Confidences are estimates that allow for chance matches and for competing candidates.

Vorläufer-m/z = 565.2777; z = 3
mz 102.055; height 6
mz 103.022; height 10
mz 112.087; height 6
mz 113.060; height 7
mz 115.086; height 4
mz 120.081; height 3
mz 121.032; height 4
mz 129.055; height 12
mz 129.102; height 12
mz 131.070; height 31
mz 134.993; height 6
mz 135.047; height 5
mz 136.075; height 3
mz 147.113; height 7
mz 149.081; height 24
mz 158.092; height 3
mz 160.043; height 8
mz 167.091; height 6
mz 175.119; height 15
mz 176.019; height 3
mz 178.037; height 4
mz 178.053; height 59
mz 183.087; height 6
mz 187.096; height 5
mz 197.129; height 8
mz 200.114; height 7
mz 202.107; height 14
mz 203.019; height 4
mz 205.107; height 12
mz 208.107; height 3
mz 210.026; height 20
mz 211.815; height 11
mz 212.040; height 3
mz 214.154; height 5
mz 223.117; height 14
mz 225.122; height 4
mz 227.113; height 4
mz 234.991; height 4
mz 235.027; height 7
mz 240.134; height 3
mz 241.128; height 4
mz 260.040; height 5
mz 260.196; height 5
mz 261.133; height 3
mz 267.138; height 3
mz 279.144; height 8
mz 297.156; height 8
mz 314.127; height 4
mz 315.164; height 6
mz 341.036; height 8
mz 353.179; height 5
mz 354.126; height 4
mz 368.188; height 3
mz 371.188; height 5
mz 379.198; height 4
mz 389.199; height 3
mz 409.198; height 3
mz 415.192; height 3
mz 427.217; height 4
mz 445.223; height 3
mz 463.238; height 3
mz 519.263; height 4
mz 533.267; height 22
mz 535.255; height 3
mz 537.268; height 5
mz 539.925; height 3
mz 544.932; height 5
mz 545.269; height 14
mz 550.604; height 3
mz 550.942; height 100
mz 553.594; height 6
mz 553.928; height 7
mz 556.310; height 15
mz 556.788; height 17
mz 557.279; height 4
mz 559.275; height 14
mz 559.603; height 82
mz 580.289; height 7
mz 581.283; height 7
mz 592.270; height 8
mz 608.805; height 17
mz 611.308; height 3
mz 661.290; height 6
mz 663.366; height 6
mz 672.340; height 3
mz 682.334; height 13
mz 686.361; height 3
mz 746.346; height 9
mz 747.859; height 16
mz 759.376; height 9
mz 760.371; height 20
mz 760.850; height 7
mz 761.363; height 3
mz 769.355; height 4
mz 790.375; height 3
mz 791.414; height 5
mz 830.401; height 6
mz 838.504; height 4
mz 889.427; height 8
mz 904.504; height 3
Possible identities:
1. (carb)-RMFGGPGTASRPSSSR [probable, 85%]
2. another sequence or form [unlikely, 15%]
Mods: carbamylation on the N-terminus | Calculated mass: 1692.8114 Da | Precursor mass error: -0.1 ppm | Bonds covered: 8 of 15 | Organism: Homo sapiens | Residues the ladder does not order: P6-G7, T8-R11, P12-S15
Assigned peaks: {"112.087": "immonium R-NH3", "120.081": "immonium F", "158.092": "y1-NH3", "175.119": "y1", "200.114": "b1", "267.138": "y5^2", "314.127": "b2-NH3", "415.192": "b8-H2O^2", "533.267": "y5", "535.255": "b4", "559.275": "parent-H2O^3", "559.603": "parent-NH3^3", "580.289": "y12^2", "581.283": "b11^2", "592.270": "b5", "608.805": "y13^2", "672.340": "y6-NH3", "682.334": "y14^2", "746.346": "b7", "747.859": "y15^2", "759.376": "y7-NH3", "760.371": "b15^2", "830.401": "y8-NH3"}

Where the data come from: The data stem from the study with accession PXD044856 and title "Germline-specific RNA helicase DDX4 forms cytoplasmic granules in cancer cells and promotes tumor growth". The sample material stems from Homo sapiens. Sample conditions: treatment: control IgG immunoprecipitation; extract: immunoprecipitate. Peptides were produced with trypsin as the protease. Spectra from LTQ Orbitrap Elite, fragmentation method HCD.